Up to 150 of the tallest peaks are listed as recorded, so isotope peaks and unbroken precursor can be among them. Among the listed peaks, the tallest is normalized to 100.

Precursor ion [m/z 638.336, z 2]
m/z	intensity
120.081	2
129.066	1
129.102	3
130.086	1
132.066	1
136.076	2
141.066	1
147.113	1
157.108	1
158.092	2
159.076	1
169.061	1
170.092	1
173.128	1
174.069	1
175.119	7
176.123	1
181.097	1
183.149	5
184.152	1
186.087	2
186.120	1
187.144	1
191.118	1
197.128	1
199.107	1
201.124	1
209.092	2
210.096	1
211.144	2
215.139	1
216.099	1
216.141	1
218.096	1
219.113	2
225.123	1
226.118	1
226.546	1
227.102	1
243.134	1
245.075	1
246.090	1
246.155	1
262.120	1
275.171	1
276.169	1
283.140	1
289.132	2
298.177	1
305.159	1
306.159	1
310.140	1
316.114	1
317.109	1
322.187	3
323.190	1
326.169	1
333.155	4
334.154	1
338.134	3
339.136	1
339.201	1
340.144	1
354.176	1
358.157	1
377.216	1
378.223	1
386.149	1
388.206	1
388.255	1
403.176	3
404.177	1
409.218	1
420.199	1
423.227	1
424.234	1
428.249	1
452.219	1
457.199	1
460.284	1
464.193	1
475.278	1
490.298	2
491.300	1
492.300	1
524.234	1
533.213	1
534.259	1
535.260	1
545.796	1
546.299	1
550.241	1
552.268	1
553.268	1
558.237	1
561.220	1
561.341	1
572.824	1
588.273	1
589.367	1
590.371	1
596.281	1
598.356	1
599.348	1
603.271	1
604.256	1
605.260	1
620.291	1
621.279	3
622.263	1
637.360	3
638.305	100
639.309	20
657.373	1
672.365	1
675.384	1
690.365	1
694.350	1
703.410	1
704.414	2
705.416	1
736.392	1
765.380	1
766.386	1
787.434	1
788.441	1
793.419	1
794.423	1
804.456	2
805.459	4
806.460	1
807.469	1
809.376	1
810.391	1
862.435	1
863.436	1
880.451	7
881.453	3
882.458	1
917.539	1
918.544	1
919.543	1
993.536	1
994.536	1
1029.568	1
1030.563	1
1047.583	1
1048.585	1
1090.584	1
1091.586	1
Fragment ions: 147.113 = y1, 275.171 = y3, 388.255 = y4, 736.392 = y7, 793.419 = y8, 880.451 = y9, 993.536 = y10, 1090.584 = y11, 545.796 = y11^2, 186.087 = b2, 283.140 = b3, 129.102 = y1-H2O, 130.086 = y1-NH3, 201.124 = y2-NH3, 388.206 = y8-H2O^2, 862.435 = y9-H2O, 169.061 = b2-NH3, 158.092 = a2, 298.177 = internal-PIS, 120.081 = F immonium, 546.299 = y11^2+i, 794.423 = y8+i, 863.436 = y9-H2O+i, 881.453 = y9+i, 882.458 = y9+2i, 994.536 = y10+i, 1091.586 = y11+i
Best hit: ANPISGNFSLGAK (confidence 99%)
Formula: C56H90N16O18
Cleavages seen: 8 of 12
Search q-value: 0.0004
From protein: Zn-dependent protease-like protein (Ferpe_1908, H9UEL4)
Precursor neutral mass: 1274.657 Da
Residues whose order the peaks leave open: A1-N2, N7-S9, G11-A12

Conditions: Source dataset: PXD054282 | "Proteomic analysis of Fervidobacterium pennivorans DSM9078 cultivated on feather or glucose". Sample organism: Fervidobacterium pennivorans DSM 9078. Conditions of this sample: strain: DSM 9078; genome: CP003260. Digestion: trypsin. The mass spectrometer was Orbitrap Exploris 480.